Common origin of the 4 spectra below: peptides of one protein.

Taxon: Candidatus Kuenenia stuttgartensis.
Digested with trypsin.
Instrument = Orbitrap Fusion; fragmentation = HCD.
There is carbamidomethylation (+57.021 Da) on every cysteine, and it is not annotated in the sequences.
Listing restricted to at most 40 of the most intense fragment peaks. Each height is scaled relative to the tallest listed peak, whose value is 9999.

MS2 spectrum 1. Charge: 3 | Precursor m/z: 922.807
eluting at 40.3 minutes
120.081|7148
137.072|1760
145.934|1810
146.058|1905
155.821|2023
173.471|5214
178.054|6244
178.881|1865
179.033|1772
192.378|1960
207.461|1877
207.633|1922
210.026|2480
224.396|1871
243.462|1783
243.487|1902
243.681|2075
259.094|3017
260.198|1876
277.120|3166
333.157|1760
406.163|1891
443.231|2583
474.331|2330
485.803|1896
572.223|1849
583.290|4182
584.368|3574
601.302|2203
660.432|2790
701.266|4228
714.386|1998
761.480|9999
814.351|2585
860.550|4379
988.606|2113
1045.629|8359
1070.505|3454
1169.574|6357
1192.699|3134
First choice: [Gln->pyro-Glu]-QTTEEELKQVFEEFGQVTSVTIIK, 99%
Explained peaks: 120.081: imm. F; 259.094: internal EE; 260.198: y2; 277.120: internal FE; 333.157: internal FGQ; 406.163: internal FEE; 474.331: y4; 485.803: y9-H2O 2+; 572.223: b5; 660.432: y6; 701.266: b6; 761.480: y7; 814.351: b7; 860.550: y8; 988.606: y9; 1045.629: y10; 1070.505: b9; 1169.574: b10; 1192.699: y11

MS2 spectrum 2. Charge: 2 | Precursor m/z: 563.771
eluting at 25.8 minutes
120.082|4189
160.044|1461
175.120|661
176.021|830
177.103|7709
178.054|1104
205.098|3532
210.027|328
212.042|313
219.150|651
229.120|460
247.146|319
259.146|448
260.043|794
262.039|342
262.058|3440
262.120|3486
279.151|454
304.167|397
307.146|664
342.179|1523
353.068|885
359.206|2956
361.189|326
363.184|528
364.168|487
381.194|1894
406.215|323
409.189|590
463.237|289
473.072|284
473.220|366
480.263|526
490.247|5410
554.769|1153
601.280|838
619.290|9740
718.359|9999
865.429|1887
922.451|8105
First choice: GFGFVEMPSR, 99%
Explained peaks: 120.082: imm. F; 175.120: y1; 177.103: a2; 205.098: b2; 219.150: internal FV-CO; 229.120: internal VE; 247.146: internal FV; 262.120: b3; 304.167: internal GFV; 342.179: y3-NH3; 359.206: y3; 381.194: a4; 409.189: b4; 473.220: y4-NH3; 490.247: y4; 554.769: prec-H2O 2+; 601.280: y5-H2O; 619.290: y5; 718.359: y6; 865.429: y7; 922.451: y8

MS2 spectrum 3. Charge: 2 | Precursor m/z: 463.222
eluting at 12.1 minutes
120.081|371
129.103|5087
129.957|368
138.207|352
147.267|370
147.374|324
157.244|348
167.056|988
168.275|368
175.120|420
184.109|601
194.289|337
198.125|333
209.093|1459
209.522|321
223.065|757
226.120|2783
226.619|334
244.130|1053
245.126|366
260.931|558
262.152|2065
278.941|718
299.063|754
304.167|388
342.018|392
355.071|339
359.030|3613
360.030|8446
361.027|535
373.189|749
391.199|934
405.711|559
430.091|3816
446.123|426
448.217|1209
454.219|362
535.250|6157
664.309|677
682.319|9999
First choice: DKFSGESR, 99%
Explained peaks: 120.081: imm. F; 175.120: y1; 226.120: b2-H2O; 244.130: b2; 245.126: y2-NH3; 262.152: y2; 373.189: b3-H2O; 391.199: b3; 405.711: y7 2+; 448.217: y4; 454.219: prec-H2O 2+; 535.250: b5; 664.309: y6-H2O; 682.319: y6

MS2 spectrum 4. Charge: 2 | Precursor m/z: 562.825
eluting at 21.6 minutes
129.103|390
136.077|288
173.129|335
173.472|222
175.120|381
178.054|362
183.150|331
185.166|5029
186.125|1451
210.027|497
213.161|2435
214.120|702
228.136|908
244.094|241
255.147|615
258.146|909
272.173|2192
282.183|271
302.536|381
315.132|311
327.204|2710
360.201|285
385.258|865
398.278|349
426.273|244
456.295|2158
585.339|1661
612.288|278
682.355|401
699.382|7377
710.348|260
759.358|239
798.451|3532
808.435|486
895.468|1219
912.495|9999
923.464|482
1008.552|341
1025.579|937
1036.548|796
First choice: VLNVNEALPR, 99%
Explained peaks: 175.120: y1; 185.166: a2; 186.125: internal NV-CO; 213.161: b2; 214.120: internal NV; 228.136: internal LN; 244.094: internal NE; 255.147: y2-NH3; 272.173: y2; 282.183: internal ALP; 315.132: internal NEA; 327.204: b3; 385.258: y3; 398.278: a4; 426.273: b4; 456.295: y4; 585.339: y5; 682.355: y6-NH3; 699.382: y6; 798.451: y7; 895.468: y8-NH3; 912.495: y8; 1008.552: y9-NH3; 1025.579: y9

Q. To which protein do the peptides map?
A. RNA binding protein (rdb1, Q1PYP7, Kuenenia stuttgartiensis).

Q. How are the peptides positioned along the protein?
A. QTTEEELKQVFEEFGQVTSVTIIK (11-34), DKFSGESR (35-42), GFGFVEMPSR (43-52), VLNVNEALPR (71-80).

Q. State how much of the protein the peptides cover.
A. They cover 41% of the protein, 52 of its 126 residues.